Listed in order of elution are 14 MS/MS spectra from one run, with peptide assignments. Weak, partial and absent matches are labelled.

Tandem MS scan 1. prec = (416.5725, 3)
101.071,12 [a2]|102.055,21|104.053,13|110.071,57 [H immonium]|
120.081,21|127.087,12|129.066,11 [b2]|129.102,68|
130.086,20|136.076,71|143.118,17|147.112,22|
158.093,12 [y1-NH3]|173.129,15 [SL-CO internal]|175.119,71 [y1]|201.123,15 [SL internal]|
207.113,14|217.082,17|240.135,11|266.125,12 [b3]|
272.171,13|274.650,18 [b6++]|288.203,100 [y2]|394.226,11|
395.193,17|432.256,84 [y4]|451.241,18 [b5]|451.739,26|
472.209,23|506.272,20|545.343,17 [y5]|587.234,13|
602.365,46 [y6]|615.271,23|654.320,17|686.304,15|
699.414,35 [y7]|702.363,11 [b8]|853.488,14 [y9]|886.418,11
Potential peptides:
1) AGHKGPPGLGSLR selected as M+1: 99%
Bond coverage: 10 of 12
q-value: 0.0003
Order taken from the database: A1-G2, G10-S11

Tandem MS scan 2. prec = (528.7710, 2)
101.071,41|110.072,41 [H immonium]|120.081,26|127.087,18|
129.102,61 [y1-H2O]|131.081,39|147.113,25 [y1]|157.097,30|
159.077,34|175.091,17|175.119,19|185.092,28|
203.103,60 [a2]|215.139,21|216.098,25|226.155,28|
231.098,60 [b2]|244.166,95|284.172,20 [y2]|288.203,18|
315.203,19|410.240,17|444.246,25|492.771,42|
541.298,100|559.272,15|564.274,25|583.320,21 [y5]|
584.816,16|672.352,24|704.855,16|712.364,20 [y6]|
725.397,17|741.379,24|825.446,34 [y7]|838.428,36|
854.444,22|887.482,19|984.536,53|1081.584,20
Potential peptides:
1) TELEGELHK selected as M+1: 99%
Bond coverage: 5 of 8
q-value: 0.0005
Order taken from the database: T1-E2, G5-L7

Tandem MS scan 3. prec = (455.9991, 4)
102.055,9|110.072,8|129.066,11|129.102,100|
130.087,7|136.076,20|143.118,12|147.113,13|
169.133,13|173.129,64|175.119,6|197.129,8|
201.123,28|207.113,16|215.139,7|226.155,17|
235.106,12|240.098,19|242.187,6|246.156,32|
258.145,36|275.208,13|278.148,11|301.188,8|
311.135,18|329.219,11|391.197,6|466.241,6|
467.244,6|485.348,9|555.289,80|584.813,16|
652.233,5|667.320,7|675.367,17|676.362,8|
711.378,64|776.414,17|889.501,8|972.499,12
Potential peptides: none found

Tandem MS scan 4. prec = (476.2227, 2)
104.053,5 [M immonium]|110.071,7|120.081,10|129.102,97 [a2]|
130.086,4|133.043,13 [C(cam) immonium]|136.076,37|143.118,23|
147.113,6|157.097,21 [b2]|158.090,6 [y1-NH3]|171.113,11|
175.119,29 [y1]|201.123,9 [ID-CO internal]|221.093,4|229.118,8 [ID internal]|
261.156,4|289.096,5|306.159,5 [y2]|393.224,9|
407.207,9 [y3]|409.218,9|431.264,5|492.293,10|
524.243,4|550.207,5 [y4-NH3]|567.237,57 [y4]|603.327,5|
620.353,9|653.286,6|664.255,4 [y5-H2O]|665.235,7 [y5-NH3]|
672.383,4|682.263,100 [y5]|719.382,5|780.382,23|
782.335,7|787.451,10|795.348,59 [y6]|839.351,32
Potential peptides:
1) GVIDC(+57.02)TMR: 99%
Bond coverage: 6 of 7
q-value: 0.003
Order taken from the database: G1-V2

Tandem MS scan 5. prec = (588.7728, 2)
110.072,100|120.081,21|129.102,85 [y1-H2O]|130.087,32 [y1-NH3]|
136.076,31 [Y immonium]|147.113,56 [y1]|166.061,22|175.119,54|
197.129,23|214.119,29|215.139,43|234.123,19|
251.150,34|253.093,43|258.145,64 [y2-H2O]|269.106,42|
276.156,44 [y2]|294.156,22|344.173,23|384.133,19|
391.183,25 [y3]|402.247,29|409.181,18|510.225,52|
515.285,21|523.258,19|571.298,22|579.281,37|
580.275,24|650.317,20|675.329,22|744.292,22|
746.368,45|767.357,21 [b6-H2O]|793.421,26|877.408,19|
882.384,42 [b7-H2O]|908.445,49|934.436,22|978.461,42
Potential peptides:
1) YYKAC(+57.02)VDEK selected as M+1: 65%

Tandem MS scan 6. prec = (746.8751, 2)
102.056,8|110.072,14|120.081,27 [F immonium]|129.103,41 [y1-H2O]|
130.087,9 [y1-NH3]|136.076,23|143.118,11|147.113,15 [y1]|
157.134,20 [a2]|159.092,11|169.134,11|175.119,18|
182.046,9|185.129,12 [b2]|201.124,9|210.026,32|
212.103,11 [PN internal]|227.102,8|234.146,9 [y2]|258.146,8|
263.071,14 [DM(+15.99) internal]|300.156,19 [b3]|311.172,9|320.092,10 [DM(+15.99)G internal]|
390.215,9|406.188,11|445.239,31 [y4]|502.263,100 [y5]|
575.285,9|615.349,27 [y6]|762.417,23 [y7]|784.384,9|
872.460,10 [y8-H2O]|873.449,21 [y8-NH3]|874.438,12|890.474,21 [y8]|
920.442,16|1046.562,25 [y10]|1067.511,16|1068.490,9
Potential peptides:
1) LADM(+15.99)GVQFIGPNSK: 99%
Bond coverage: 10 of 13
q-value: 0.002
Order taken from the database: L1-A2, G5-V6, P11-N12

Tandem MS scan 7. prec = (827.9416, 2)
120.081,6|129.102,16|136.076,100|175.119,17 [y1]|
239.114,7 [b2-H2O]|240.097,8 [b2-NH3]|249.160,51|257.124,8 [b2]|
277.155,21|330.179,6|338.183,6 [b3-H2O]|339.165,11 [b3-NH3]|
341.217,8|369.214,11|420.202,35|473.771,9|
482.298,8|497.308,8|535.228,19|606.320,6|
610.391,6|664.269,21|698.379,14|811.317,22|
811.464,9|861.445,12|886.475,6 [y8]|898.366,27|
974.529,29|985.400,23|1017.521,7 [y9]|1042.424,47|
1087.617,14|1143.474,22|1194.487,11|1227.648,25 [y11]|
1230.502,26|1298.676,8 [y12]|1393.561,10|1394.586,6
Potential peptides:
1) QQVAPLMANEVANIR selected as M+1: 90%
Bond coverage: 6 of 14
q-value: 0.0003
Order taken from the database: P5-L6, A8-I14

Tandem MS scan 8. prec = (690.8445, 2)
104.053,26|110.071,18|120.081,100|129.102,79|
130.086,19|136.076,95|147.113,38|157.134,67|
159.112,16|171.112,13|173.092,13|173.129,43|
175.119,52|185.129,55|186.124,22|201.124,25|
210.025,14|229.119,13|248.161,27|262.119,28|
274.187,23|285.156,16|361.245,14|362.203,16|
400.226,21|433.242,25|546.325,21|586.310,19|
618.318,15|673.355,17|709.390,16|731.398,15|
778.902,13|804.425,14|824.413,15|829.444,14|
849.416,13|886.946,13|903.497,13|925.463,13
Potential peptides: no confident match

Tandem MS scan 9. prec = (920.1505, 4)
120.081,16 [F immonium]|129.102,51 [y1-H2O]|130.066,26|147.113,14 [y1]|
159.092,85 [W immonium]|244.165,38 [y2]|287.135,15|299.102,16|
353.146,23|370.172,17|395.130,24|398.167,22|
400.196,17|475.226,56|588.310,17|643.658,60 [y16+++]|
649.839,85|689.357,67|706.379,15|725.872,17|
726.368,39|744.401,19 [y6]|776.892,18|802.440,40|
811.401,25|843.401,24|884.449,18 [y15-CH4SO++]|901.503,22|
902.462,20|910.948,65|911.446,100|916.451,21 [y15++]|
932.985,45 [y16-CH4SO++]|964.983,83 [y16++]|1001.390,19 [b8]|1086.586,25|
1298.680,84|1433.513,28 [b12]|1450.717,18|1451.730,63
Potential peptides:
1) KPDDWDDEMDGEWEPPM(+15.99)IDNPEFKGEWKPK selected as M+1: 45%
2) KPDDWDDEMDGEWEPPMIDNP(+15.99)EFKGEWKPK selected as M+1: 5%
3) KPDDWDDEMDGEWEPP(+15.99)MIDNPEFKGEWKPK selected as M+1: 5%
The site of the modification is ambiguous.

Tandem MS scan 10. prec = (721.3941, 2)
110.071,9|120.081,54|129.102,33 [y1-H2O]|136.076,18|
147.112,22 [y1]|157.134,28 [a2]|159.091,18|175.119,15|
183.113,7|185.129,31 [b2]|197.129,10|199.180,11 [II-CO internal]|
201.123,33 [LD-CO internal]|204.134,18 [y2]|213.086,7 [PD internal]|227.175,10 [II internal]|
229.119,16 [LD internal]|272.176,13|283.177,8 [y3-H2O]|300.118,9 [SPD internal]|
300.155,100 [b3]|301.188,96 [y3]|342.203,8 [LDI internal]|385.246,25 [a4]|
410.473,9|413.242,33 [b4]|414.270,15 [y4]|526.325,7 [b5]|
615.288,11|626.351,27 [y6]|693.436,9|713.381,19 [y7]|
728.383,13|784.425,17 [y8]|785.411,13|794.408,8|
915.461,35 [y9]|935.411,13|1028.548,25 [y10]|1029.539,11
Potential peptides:
1) ALDIIMASPDLPGK selected as M+1: 99%
Bond coverage: 11 of 13
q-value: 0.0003
Order taken from the database: A1-L2, P9-D10

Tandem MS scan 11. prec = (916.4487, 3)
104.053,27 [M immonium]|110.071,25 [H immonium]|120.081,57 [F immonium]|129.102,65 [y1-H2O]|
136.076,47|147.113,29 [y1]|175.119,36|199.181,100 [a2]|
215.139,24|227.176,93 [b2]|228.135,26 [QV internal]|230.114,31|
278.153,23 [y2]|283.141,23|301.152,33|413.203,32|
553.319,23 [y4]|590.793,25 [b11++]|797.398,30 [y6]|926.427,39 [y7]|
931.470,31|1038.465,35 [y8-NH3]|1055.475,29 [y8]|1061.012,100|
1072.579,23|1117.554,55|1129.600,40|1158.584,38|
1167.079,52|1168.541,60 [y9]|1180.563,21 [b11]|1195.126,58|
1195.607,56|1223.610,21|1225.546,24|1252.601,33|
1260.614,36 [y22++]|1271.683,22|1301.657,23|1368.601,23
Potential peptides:
1) ILSANVDHMAQVEGLLEEEDFKMK selected as M+1: 90%
Bond coverage: 9 of 23
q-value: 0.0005
Order taken from the database: S3-Q11, V12-L15, E19-D20, F21-K22

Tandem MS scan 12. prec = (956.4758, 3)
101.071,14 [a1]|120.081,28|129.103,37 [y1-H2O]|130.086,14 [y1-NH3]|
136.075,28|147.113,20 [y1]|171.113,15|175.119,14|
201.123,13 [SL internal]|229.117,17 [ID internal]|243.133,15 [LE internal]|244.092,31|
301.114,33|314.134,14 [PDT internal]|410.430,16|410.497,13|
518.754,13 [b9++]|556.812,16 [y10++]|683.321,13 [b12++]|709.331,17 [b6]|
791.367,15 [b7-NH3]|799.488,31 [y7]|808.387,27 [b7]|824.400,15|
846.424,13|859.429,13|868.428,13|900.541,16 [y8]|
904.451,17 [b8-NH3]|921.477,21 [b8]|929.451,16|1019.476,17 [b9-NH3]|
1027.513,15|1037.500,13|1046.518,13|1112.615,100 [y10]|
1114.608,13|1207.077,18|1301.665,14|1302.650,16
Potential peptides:
1) QESHQVVIDVDDLEM(+15.99)PDTPESLLLK selected as M+1: 90%
Bond coverage: 9 of 24
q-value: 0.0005
Order taken from the database: Q1-V6, V10-D12, L13-M15, P16-D17, P19-L24

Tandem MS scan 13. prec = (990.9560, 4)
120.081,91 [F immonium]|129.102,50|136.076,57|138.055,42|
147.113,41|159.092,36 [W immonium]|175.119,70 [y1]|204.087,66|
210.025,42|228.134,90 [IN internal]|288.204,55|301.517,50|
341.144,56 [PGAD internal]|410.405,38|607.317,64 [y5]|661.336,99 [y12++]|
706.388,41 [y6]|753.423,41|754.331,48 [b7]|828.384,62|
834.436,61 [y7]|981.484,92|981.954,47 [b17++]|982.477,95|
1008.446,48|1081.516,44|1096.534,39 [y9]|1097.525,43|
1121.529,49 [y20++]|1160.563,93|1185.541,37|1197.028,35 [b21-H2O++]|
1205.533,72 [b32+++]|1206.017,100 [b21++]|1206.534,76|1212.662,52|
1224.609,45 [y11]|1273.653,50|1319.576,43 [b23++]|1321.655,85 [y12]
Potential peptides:
1) AEVESHTPTEWVVHN(+0.98)MNFDADINPGADFQVDFVAR selected as M+2: 40%
2) AEVESHTPTEWVVHNMN(+0.98)FDADINPGADFQVDFVAR selected as M+2: 40%
3) AEVESHTPTEWVVHNMNFDADIN(+0.98)PGADFQVDFVAR selected as M+2: 10%

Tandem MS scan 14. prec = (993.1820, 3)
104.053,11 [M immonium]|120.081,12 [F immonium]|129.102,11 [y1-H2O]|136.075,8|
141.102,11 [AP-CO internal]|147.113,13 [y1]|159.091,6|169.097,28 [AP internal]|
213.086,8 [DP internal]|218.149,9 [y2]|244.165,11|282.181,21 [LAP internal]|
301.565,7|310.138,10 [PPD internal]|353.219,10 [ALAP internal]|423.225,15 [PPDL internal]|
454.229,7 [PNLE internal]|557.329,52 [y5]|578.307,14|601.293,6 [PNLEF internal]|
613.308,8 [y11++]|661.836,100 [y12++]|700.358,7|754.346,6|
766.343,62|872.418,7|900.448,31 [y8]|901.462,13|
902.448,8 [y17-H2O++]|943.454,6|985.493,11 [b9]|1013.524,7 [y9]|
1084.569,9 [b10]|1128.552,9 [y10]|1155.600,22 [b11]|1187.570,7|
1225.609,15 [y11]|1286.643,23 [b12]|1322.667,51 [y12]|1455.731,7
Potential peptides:
1) LVGDPNLEFVAMP(+15.99)ALAPPDLPMDPELAK selected as M+1: 75%
2) LVGDPNLEFVAM(+15.99)PALAPPDLPMDPELAK selected as M+1: 10%
The site of the modification is ambiguous.

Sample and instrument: The sample was prepared from Dreissena rostriformis bugensis. Experimental condition: material: digestive gland. For digestion, trypsin was used. The instrument used was Q Exactive HF-X.